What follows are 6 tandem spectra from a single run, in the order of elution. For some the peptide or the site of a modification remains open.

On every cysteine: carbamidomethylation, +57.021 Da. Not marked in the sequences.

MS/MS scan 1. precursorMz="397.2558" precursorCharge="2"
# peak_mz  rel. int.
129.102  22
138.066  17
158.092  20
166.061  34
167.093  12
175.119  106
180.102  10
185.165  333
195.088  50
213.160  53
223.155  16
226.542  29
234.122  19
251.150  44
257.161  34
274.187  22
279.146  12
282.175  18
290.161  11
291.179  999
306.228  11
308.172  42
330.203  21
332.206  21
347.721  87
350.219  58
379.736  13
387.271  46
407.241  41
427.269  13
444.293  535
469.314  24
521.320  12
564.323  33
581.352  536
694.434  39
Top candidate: VIHGIVR
Estimated probability: 90%
PTMs: none
Mass error: +0.1 ppm
Protein: Small ribosomal subunit protein uS8 (rpsH, H9UD83)
Residues: 75-81
Organism: Fervidobacterium pennivorans
Order not shown by the fragments: none
Fragment annotation:
- 158.09: y(1)-NH3+
- 167.09: HG-CO internal
- 175.12: y(1)+
- 185.17: a(2)+
- 195.09: HG internal
- 213.16: b(2)+
- 223.16: IH-CO internal
- 251.15: IH internal
- 257.16: y(2)-NH3+
- 274.19: y(2)+
- 291.18: y(5)++
- 308.17: IHG internal
- 332.21: b(3)-H2O+
- 347.72: y(6)++
- 350.22: b(3)+
- 387.27: y(3)+
- 407.24: b(4)+
- 427.27: y(4)-NH3+
- 444.29: y(4)+
- 564.32: y(5)-NH3+
- 581.35: y(5)+
- 694.43: y(6)+

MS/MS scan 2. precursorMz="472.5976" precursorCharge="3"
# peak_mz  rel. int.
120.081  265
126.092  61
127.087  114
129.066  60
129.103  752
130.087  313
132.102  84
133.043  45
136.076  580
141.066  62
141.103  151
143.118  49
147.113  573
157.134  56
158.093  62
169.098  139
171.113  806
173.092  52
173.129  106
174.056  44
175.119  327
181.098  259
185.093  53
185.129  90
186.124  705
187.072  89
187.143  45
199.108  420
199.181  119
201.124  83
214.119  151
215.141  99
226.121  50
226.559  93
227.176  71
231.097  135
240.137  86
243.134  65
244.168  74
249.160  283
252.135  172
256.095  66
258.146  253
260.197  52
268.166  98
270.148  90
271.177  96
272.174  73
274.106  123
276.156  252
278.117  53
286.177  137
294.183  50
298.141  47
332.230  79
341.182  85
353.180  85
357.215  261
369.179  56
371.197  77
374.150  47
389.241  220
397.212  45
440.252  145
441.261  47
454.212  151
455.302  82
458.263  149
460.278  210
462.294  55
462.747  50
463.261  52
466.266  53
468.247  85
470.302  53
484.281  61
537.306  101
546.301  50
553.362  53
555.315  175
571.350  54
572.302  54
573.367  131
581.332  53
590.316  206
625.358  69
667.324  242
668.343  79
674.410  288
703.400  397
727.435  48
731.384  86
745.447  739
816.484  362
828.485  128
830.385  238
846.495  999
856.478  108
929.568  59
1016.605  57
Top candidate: NVADSIILEEGKK
Estimated probability: 98%
PTMs: none
Mass error: +3.0 ppm
Protein: Negative regulator of flagellin synthesis (Ferpe_1983, H9UET8)
Residues: 38-50
Organism: Fervidobacterium pennivorans
Order not shown by the fragments: N1-V2, A3-D4, G11-K12
Fragment annotation:
- 129.10: y(1)-H2O+
- 130.09: y(1)-NH3+
- 147.11: y(1)+
- 186.12: a(2)+
- 214.12: b(2)+
- 332.23: y(3)+
- 572.30: y(5)-H2O+
- 590.32: y(5)+
- 703.40: y(6)+
- 816.48: y(7)+
- 929.57: y(8)+
- 1016.61: y(9)+

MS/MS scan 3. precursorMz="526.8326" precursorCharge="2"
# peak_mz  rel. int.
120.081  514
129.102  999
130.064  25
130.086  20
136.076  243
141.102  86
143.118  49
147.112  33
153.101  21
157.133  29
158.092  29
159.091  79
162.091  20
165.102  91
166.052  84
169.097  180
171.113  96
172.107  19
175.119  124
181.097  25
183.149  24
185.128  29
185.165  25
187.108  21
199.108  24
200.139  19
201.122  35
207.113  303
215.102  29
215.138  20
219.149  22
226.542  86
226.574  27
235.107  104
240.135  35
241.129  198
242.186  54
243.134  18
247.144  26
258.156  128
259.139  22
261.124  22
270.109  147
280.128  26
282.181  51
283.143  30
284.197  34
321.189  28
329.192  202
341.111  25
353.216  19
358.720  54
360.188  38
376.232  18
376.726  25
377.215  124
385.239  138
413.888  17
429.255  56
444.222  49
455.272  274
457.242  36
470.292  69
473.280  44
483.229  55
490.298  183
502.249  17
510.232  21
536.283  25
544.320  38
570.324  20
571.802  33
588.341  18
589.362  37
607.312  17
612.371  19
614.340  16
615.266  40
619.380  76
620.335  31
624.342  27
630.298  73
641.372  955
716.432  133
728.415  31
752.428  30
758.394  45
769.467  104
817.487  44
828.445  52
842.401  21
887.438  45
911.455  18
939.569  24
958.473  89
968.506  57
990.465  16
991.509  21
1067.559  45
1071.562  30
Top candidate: no confident match

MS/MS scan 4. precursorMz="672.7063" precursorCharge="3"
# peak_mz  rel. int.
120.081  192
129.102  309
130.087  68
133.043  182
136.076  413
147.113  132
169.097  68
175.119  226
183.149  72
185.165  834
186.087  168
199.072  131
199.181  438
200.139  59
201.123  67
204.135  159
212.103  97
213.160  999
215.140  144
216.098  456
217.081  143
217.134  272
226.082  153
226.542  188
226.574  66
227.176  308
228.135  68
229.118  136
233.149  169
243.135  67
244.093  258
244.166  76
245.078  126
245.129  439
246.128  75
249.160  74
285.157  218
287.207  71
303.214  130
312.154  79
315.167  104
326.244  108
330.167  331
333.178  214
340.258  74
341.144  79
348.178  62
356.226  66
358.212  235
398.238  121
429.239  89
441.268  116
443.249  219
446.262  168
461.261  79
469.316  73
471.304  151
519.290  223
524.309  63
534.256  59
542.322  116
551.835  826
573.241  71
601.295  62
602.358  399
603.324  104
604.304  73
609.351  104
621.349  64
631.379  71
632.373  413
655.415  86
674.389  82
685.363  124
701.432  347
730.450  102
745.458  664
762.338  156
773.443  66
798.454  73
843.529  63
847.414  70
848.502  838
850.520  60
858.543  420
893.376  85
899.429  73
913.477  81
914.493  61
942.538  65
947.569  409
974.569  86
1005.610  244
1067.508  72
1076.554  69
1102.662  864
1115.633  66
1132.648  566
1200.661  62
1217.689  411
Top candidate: ILDETNLPNYLVNKIEK
Estimated probability: 90%
PTMs: none
Mass error: +1.6 ppm
Protein: Phytoene dehydrogenase-like oxidoreductase (Ferpe_1066, H9UCD0)
Residues: 291-307
Organism: Fervidobacterium pennivorans
Order not shown by the fragments: D3-E4, T5-L7, P8-Y10, N13-E16
Fragment annotation:
- 129.10: y(1)-H2O+
- 130.09: y(1)-NH3+
- 136.08: Imm-Y
- 147.11: y(1)+
- 199.18: a(2)+
- 227.18: b(2)+
- 609.35: y(10)++
- 631.38: y(5)+
- 730.45: y(6)+
- 773.44: y(13)++
- 843.53: y(7)+
- 1200.66: y(10)-NH3+
- 1217.69: y(10)+

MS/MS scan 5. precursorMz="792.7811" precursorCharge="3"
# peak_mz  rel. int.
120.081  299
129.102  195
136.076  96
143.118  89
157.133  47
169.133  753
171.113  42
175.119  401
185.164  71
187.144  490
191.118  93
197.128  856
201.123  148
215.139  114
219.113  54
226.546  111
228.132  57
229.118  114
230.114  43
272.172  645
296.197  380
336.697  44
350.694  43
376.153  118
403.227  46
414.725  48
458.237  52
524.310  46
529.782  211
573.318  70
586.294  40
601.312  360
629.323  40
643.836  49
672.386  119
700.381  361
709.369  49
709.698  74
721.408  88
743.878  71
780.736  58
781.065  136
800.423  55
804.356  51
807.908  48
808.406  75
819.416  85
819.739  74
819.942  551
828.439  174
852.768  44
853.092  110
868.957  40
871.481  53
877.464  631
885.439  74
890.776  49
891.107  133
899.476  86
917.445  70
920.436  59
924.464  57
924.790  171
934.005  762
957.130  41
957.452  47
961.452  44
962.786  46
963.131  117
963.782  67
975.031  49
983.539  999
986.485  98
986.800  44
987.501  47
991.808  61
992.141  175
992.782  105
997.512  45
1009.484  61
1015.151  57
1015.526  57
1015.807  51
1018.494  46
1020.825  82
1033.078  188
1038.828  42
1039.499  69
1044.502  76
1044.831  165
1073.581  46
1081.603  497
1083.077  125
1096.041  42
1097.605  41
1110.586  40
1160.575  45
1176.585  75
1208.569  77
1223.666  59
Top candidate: TIPVVIDGNNILLASELRGPER
Estimated probability: 90%
PTMs: none
Mass error: +1.8 ppm
Protein: Zc3h12a-like Ribonuclease domain protein (Ferpe_0600, H9UB37)
Residues: 208-229
Organism: Fervidobacterium pennivorans
Order not shown by the fragments: T1-I2, G8-R18, G19-E21
Fragment annotation:
- 175.12: y(1)+
- 187.14: a(2)+
- 197.13: b(2)-H2O+
- 215.14: b(2)+
- 296.20: PVV internal
- 458.24: y(4)+
- 524.31: PVVID internal
- 819.94: y(15)++
- 868.96: y(16)-NH3++
- 877.46: y(16)++
- 934.01: y(17)++
- 975.03: y(18)-NH3++
- 983.54: y(18)++
- 997.51: y(9)-NH3+
- 1033.08: y(19)++
- 1081.60: y(20)++
- 1110.59: y(10)-NH3+
- 1223.67: y(11)-NH3+

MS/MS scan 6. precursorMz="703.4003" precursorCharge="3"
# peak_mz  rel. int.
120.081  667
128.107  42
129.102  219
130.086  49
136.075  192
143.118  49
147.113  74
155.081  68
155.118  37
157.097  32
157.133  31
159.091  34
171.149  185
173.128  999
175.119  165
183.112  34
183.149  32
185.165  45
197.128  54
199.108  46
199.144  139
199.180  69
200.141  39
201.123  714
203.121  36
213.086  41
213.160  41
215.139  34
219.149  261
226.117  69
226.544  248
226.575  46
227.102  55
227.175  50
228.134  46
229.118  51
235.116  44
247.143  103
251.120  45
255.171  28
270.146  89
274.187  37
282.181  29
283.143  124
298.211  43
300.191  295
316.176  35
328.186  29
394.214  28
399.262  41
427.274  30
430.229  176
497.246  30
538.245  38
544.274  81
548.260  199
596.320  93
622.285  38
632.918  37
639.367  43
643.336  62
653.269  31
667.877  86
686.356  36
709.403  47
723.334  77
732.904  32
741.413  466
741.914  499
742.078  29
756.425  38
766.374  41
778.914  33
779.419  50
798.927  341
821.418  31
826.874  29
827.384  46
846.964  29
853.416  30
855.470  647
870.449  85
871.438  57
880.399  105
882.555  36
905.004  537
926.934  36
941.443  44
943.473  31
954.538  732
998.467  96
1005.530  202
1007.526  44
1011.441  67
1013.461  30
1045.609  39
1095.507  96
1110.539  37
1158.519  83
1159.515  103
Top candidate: TVVVLDFGSQYTQLILRR
Estimated probability: 90%
PTMs: none
Mass error: +0.0 ppm
Protein: GMP synthase [glutamine-hydrolyzing] (guaA, H9UA61)
Residues: 5-22
Organism: Fervidobacterium pennivorans
Order not shown by the fragments: T1-V2, S9-R17
Fragment annotation:
- 120.08: Imm-F
- 136.08: Imm-Y
- 171.15: VV-CO internal
- 173.13: a(2)+
- 175.12: y(1)+
- 183.11: b(2)-H2O+
- 185.17: VL-CO internal
- 199.14: VV internal
- 199.18: LI-CO internal
- 201.12: b(2)+
- 213.16: VL internal
- 227.18: LI internal
- 229.12: LD internal
- 282.18: b(3)-H2O+
- 298.21: VVV internal
- 300.19: b(3)+
- 328.19: VLD internal
- 399.26: b(4)+
- 427.27: y(3)-NH3+
- 639.37: y(10)++
- 667.88: y(11)++
- 732.90: y(12)-NH3++
- 741.41: y(12)++
- 741.91: y(12)++ iso1
- 756.43: b(7)-H2O+
- 798.93: y(13)++
- 855.47: y(14)++
- 882.56: y(7)-NH3+
- 905.00: y(15)++
- 954.54: y(16)++
- 1045.61: y(8)-NH3+
Another precursor seems to contribute: FVFMNLDDFEK, charge 2, m/z 702.83; its peaks: y(1)+ 147.11, b(2)+ 247.14, b(3)+ 394.21, y(7)+ 880.40, y(8)+ 1011.44, y(9)+ 1158.52

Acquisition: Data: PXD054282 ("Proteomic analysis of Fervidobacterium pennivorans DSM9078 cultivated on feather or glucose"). Taxonomy: Fervidobacterium pennivorans DSM 9078. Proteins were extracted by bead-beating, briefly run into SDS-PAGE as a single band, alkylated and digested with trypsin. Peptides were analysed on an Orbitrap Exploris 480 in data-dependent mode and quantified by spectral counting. Recorded for this sample: strain: DSM 9078; genome: CP003260. The proteins underwent trypsin digestion. Instrument for these spectra: Orbitrap Exploris 480.